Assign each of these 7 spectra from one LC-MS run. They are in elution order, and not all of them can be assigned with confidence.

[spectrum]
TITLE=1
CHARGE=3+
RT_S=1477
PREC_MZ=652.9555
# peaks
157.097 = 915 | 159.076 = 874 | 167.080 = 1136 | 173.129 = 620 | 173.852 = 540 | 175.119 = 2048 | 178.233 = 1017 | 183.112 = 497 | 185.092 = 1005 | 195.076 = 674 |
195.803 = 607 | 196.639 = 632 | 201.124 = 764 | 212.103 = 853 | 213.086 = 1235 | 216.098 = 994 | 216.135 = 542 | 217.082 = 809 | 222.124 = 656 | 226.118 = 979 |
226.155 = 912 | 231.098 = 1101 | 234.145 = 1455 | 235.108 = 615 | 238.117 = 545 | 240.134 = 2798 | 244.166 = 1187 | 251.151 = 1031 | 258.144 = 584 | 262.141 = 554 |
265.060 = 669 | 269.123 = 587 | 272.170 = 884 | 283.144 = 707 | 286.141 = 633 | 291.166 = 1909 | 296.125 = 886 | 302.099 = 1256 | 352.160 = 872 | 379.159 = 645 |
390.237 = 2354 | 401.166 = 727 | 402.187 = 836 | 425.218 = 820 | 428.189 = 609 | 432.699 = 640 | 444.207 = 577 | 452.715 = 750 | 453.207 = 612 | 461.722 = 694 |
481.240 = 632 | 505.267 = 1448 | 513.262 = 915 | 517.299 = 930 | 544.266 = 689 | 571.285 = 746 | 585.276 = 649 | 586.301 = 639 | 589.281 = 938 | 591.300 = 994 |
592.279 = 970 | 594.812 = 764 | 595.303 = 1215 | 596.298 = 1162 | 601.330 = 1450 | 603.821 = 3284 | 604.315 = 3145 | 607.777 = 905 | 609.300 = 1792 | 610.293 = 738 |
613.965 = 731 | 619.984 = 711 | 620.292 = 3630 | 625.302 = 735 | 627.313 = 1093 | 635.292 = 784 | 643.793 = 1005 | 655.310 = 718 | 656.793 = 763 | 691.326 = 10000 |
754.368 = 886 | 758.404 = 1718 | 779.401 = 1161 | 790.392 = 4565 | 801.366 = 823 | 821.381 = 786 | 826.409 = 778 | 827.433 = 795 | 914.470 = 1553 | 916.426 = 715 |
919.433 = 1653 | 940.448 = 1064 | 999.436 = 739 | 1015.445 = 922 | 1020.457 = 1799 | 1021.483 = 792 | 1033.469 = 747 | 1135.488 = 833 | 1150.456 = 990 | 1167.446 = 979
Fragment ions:
234.15: y2 +SK
291.17: y3 +G
390.24: y4 +V
505.27: y5 +D
620.29: y6 +D
691.33: y7 +A
790.39: y8 +V
919.43: y9 +E
258.14: b2 +EK
544.27: b5 +GQT
1167.45: b10
216.14: y2-H2O
607.78: y12-H2O²⁺
801.37: y16-H3PO4²⁺
240.13: b2-H2O
425.22: b4-H2O
627.31: b6-H3PO4
940.45: b9-H3PO4
286.14: VAD internal
302.10: ADD internal
401.17: VADD internal
Peptide matches: {"EKGQTT[Phospho]PDTEVADDVGSK": "high", "EKGQT[Phospho]TPDTEVADDVGSK": "very low", "EKGQTTPDT[Phospho]EVADDVGSK": "very low"}
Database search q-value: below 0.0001 | Neutral mass: 1955.845 Da

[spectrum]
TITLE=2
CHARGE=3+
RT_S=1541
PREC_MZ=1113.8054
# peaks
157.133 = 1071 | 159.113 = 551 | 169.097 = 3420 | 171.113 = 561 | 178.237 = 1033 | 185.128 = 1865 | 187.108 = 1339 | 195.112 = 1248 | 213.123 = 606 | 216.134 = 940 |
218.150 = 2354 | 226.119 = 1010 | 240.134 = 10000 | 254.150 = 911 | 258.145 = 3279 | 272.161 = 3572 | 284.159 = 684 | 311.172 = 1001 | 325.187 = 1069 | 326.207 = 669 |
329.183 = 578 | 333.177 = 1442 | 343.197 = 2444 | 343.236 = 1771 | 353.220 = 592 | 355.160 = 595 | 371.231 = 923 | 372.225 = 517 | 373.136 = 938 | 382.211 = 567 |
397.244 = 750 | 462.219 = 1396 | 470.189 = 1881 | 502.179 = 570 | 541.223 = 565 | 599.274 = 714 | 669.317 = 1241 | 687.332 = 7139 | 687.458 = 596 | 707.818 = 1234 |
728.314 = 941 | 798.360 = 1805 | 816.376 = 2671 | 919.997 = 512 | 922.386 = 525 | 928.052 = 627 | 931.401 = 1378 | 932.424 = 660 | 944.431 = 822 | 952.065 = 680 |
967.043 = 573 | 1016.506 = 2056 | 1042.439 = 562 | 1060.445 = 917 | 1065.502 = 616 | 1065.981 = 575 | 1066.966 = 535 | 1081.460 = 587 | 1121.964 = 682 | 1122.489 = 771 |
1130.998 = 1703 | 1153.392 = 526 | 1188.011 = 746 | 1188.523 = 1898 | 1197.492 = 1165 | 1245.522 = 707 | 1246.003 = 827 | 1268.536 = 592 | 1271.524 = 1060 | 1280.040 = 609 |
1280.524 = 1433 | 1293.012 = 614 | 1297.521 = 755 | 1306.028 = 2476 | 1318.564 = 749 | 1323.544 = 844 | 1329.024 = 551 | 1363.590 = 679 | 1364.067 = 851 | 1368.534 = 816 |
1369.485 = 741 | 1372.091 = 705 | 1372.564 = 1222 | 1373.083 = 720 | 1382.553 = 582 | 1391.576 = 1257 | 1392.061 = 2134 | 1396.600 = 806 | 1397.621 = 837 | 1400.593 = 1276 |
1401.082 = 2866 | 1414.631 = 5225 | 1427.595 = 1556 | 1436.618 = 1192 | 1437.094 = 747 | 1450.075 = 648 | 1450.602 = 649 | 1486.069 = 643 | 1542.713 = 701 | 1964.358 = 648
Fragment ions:
218.15: y2 +AK
333.18: y3 +D
462.22: y4 +E
687.33: y6 +PQ
816.38: y7 +E
931.40: y8 +D
1060.45: y9 +E
1188.52: y10 +K
1414.63: y12 +PE
707.82: y12²⁺
1542.71: y13 +K
944.43: y16²⁺ +EES
1065.98: y18²⁺ +NE
1188.01: y20²⁺ +DE
1245.52: y21²⁺ +D
1329.02: y22²⁺ +S[Phospho]
187.11: b2 +VS
258.15: b3 +A
371.23: b4 +L
669.32: y6-H2O
798.36: y7-H2O
1042.44: y9-H2O
1396.60: y12-H2O
1397.62: y12-NH3
1121.96: y19-NH3²⁺
1280.04: y22-H3PO4²⁺
1323.54: y23-H3PO4²⁺
1372.09: y24-H3PO4²⁺
1400.59: y25-H3PO4²⁺
169.10: b2-H2O
240.13: b3-H2O
353.22: b4-H2O
159.11: a2
343.24: a4
157.13: AL-CO internal
185.13: AL internal
216.13: SK internal
226.12: PQ internal
254.15: SAL-H2O internal
272.16: SAL internal
343.20: SALA internal
355.16: EPQ internal
373.14: ENE internal
470.19: DEPQ internal
502.18: ENEE internal
541.22: PQEDA internal
728.31: PEKEDE internal
Peptide matches: {"VSALAGPSS[Phospho]DDENEEESKPEKEDEPQEDAK": "high", "VSALAGPS[Phospho]SDDENEEESKPEKEDEPQEDAK": "very low"}
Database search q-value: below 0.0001 | Neutral mass: 3338.394 Da

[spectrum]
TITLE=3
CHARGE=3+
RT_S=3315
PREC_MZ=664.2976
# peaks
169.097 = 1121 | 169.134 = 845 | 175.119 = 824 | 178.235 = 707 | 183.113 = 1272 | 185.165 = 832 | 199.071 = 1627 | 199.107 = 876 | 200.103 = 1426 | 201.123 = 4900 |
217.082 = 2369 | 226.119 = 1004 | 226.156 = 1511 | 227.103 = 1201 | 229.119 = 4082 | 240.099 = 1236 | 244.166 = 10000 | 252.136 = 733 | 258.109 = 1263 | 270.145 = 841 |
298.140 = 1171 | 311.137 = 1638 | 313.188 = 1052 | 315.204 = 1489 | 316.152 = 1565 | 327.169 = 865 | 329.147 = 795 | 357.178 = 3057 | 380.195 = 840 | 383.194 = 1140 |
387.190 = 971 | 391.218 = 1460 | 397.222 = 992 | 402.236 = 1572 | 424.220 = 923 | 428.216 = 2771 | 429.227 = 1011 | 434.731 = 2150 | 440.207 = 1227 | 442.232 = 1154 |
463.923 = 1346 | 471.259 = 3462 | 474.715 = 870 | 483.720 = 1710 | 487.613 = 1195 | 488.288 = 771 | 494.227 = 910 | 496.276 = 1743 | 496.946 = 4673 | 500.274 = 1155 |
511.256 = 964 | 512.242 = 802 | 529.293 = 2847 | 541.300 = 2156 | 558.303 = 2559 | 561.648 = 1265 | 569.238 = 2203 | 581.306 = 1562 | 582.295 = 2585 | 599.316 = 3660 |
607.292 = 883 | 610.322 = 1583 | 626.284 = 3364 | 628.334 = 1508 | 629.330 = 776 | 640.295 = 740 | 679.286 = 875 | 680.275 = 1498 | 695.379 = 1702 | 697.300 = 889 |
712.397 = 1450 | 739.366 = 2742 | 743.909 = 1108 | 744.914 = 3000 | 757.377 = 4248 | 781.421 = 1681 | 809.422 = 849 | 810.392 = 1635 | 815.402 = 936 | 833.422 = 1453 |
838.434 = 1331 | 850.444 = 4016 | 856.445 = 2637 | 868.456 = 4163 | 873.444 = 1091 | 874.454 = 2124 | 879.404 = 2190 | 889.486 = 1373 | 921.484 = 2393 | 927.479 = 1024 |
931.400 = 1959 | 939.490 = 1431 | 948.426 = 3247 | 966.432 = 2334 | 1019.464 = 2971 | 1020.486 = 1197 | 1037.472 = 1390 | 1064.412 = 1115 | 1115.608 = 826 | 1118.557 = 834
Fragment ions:
244.17: y2 +PK
315.20: y3 +A
402.24: y4 +S
569.24: y5 +S[Phospho]
697.30: y6 +Q
1064.41: y9 +SS[Phospho]L
229.12: b2 +VE
357.18: b3 +Q
428.22: b4 +A
541.30: b5 +L
628.33: b6 +S
757.38: b7 +E
856.45: b8 +V
927.48: b9 +A
226.16: y2-H2O
471.26: y5-H3PO4
599.32: y6-H3PO4
679.29: y6-H2O
680.28: y6-NH3
712.40: y7-H3PO4
879.40: y8-H3PO4
440.21: y8-H3PO4²⁺
966.43: y9-H3PO4
483.72: y9-H3PO4²⁺
1037.47: y10-H3PO4
610.32: b6-H2O
739.37: b7-H2O
838.43: b8-H2O
201.12: a2
298.14: SEV-H2O internal
311.14: EQA-H2O internal
313.19: QAL internal
316.15: SEV internal
329.15: EQA internal
387.19: SEVA internal
442.23: EQAL internal
Peptide matches: {"VEQALSEVASS[Phospho]LQS[Phospho]SAPK": "moderate", "VEQALSEVAS[Phospho]SLQS[Phospho]SAPK": "very low", "VEQALSEVASS[Phospho]LQSS[Phospho]APK": "very low"}
Neutral mass: 1989.871 Da

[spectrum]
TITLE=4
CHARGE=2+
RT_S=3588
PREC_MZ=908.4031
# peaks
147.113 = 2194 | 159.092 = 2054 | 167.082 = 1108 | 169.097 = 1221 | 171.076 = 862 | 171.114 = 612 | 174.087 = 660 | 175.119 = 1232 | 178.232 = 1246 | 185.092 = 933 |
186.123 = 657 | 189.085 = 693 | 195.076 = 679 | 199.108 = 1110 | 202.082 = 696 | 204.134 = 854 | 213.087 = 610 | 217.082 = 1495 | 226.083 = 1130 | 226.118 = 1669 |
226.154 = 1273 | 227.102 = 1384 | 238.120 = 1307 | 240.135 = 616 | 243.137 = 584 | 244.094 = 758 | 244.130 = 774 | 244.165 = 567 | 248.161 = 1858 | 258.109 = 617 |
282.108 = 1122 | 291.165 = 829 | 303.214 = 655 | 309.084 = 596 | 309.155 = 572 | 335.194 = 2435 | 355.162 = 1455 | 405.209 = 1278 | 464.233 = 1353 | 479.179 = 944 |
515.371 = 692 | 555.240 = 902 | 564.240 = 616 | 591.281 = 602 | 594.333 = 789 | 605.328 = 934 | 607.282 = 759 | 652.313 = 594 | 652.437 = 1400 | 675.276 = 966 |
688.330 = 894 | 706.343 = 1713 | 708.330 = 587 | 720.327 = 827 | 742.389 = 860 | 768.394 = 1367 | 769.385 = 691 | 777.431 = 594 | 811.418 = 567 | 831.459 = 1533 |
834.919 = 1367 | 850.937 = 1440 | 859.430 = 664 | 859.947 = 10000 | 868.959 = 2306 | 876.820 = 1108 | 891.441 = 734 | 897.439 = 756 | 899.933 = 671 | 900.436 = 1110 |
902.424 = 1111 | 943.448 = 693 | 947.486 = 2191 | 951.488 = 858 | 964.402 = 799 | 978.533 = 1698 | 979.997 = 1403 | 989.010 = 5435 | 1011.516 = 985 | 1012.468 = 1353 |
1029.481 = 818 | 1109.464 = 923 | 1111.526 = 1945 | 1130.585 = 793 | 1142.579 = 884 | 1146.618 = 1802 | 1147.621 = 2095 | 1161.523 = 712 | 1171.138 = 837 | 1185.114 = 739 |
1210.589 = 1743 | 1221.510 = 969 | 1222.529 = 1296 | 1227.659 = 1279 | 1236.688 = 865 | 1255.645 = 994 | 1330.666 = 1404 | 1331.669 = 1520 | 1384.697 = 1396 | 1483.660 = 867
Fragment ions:
147.11: y1 +K
303.21: y2 +R
515.37: y4 +VI
831.46: y7 +SND
978.53: y8 +F
1146.62: y10 +PA
202.08: b2 +NS
1330.67: y12-H3PO4
174.09: a2
859.43: parent-H3PO4²⁺
159.09: imm(W)
1147.62: y10 13C
1331.67: y12-H3PO4 13C
Peptide matches: {"NSWDS[Phospho]PAFSNDVIRK": "high"}
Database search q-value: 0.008 | Neutral mass: 1814.792 Da

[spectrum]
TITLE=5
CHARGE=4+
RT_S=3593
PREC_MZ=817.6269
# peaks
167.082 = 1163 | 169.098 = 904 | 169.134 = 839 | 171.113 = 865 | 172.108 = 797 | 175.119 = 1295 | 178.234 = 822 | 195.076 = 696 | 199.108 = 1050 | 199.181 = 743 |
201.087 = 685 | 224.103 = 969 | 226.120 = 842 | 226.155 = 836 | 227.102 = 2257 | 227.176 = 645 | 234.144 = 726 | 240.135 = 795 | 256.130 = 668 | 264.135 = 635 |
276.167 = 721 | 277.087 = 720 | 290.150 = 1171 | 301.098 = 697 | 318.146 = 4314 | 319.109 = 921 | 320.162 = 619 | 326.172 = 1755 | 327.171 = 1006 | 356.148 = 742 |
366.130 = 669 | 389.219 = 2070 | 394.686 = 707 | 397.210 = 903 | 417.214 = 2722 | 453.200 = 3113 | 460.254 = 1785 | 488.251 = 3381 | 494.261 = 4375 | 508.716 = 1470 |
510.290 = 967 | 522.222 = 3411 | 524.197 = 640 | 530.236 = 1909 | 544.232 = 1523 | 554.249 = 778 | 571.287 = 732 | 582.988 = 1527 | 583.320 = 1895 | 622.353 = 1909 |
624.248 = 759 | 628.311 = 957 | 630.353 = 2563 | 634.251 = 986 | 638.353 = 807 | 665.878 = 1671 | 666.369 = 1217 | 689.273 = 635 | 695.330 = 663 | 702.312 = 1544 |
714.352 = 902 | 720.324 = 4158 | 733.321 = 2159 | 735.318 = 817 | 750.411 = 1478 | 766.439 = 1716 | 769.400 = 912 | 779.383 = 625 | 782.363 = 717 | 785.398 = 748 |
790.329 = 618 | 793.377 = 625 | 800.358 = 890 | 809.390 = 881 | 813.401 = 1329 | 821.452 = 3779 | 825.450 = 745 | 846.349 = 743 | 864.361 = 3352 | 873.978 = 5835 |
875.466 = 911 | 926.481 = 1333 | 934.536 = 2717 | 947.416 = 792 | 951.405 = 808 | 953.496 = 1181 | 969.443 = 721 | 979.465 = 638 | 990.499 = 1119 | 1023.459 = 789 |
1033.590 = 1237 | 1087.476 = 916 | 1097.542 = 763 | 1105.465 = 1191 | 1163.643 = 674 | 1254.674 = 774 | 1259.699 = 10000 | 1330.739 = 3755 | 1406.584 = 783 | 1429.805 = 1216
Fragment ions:
234.14: y2 +SK
397.21: y3 +Y
199.11: y3²⁺
494.26: y4 +P
622.35: y5 +K
750.41: y6 +Q
821.45: y7 +A
934.54: y8 +L
1259.70: y11 +PEV
630.35: y11²⁺
1330.74: y12 +A
665.88: y12²⁺
1429.81: y13 +V
825.45: y15²⁺ +GY
873.98: y16²⁺ +P
582.99: y16³⁺
277.09: b2 +M[Oxidation]E
634.25: b6
733.32: b7 +V
864.36: b8 +M
800.36: b8-CH4SO
846.35: b8-H2O
1105.47: b11-H2O
318.15: PGY internal
320.16: GYV internal
326.17: PEV internal
389.22: KPY internal
417.21: PGYV internal
488.25: PGYVA internal
510.29: PEVLA internal
638.35: PEVLAQ internal
583.32: y16³⁺ 13C
Peptide matches: {"M[Oxidation]EGKGDVMSTAC[Carbamidomethyl]GT[Phospho]PGYVAPEVLAQKPYSK": "low", "M[Oxidation]EGKGDVMS[Phospho]TAC[Carbamidomethyl]GTPGYVAPEVLAQKPYSK": "very low", "M[Oxidation]EGKGDVMST[Phospho]AC[Carbamidomethyl]GTPGYVAPEVLAQKPYSK": "very low"}
Neutral mass: 3266.478 Da

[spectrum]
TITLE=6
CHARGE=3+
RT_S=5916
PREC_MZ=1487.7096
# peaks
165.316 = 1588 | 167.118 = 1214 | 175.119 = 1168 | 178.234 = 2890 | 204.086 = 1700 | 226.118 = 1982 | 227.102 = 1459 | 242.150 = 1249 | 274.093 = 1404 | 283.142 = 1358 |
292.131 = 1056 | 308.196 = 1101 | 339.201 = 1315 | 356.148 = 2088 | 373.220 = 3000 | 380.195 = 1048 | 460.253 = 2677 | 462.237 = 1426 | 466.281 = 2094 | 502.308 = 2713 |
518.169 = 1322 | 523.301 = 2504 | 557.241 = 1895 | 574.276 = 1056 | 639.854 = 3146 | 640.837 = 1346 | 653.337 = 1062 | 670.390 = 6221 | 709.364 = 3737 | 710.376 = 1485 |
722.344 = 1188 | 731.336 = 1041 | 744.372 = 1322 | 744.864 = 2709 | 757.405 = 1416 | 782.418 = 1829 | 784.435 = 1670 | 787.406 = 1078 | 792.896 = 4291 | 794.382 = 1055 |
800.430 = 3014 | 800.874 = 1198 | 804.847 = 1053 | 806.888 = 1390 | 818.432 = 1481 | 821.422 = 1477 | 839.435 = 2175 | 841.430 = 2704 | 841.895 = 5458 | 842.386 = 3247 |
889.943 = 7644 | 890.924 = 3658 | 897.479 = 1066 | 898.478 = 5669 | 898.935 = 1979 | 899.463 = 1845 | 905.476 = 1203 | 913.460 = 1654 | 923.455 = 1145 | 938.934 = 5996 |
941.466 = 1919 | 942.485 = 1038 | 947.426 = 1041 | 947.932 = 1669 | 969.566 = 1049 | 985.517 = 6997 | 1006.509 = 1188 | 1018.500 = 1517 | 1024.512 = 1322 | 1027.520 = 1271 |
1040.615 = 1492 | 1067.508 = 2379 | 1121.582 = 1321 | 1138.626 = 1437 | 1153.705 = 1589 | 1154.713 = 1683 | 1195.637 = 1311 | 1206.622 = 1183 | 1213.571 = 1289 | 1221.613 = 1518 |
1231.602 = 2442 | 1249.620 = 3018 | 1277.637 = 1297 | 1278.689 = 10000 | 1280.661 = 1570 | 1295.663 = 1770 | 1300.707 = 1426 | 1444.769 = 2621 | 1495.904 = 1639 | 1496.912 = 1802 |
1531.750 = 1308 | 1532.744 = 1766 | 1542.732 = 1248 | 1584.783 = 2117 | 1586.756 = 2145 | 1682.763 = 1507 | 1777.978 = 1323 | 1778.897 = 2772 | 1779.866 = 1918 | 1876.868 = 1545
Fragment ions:
175.12: y1 +R
373.22: y3 +PT
460.25: y4 +S
670.39: y6 +PL
898.48: y8 +PM
985.52: y9 +S
1278.69: y12 +PPV
639.85: y12²⁺
1542.73: y14 +PS[Phospho]
947.43: y17²⁺ +PSS[Phospho]
242.15: b2 +QL
574.28: b5 +TAC[Carbamidomethyl]
913.46: b8 +PEL
744.86: b13²⁺
1444.77: y14-H3PO4
557.24: b5-NH3
800.87: b14-NH3²⁺
942.49: b17-NH3²⁺
356.15: PEE internal
947.93: y17²⁺ 13C
Peptide matches: {"QLTAC[Carbamidomethyl]PELPHNVQEILGLAQPEEPSS[Phospho]PS[Phospho]PPVSPMPLSPTR": "moderate", "QLTAC[Carbamidomethyl]PELPHNVQEILGLAQPEEPS[Phospho]SPS[Phospho]PPVSPMPLSPTR": "very low"}
Neutral mass: 4460.107 Da

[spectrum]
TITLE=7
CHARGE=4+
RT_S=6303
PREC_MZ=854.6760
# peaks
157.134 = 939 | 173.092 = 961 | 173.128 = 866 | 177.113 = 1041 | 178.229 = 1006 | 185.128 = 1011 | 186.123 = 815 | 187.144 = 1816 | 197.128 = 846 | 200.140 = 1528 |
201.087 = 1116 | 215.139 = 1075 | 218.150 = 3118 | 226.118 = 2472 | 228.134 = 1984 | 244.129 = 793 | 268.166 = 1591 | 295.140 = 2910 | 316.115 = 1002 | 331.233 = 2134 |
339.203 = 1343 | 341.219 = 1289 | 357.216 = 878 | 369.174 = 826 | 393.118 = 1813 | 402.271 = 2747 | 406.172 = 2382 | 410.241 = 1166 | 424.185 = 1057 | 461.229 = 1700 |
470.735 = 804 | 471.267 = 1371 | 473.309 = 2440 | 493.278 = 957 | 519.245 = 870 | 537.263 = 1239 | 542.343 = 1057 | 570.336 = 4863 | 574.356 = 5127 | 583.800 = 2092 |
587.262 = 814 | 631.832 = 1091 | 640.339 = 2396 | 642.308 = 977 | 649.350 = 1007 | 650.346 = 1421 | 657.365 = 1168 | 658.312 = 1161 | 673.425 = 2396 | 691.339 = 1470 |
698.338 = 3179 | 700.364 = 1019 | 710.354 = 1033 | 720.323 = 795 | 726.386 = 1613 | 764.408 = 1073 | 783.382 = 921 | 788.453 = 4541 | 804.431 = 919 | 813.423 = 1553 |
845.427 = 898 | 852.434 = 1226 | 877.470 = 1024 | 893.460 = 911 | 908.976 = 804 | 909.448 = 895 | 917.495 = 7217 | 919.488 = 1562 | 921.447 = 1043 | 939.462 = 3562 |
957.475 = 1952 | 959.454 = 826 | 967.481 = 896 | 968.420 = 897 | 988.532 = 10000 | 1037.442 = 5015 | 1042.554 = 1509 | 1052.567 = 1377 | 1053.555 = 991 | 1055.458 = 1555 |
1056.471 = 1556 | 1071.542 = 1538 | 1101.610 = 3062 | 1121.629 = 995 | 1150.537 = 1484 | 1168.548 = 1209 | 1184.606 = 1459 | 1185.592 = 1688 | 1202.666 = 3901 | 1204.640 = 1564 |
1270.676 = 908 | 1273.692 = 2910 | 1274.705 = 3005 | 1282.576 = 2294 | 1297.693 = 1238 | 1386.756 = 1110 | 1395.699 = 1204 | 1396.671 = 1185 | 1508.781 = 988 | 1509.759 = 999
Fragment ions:
218.15: y2 +AK
331.23: y3 +L
402.27: y4 +A
473.31: y5 +A
574.36: y6 +T
673.43: y7 +V
788.45: y8 +D
917.50: y9 +E
988.53: y10 +A
1101.61: y11 +L
1202.67: y12 +T
1273.69: y13 +A
471.27: b4
570.34: b5 +V
657.37: b6 +S
968.42: b9 +S[Phospho]SG
1055.46: b10 +S
1168.55: b11 +I
1282.58: b12 +N
698.34: b13²⁺ +L
200.14: y2-H2O
640.34: b6-NH3
726.39: b7-H3PO4
813.42: b8-H3PO4
957.48: b10-H3PO4
1037.44: b10-H2O
1150.54: b11-H2O
1184.61: b12-H3PO4
1297.69: b13-H3PO4
649.35: b13-H3PO4²⁺
542.34: a5
157.13: LA-CO internal
173.09: AT internal
185.13: LA internal
187.14: TL-CO internal
197.13: TL-H2O internal
201.09: AE internal
215.14: TL internal
226.12: PQ internal
228.13: IN internal
244.13: TAA internal
316.12: AED internal
339.20: PQL internal
341.22: INL internal
357.22: ATLA internal
393.12: S[Phospho]PQ internal
410.24: PQLA internal
1056.47: b10 13C
1274.71: y13 13C
Peptide matches: {"RLSNVSS[Phospho]SGSINLLES[Phospho]PQLATLAEDVTAALAK": "low", "RLSNVSSS[Phospho]GSINLLES[Phospho]PQLATLAEDVTAALAK": "very low", "RLSNVS[Phospho]SSGSINLLES[Phospho]PQLATLAEDVTAALAK": "very low"}
Neutral mass: 3414.675 Da

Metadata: Taxonomy: Mus musculus. Digestion was done with trypsin. Spectra were acquired by HCD fragmentation; the instrument was Orbitrap Fusion Lumos.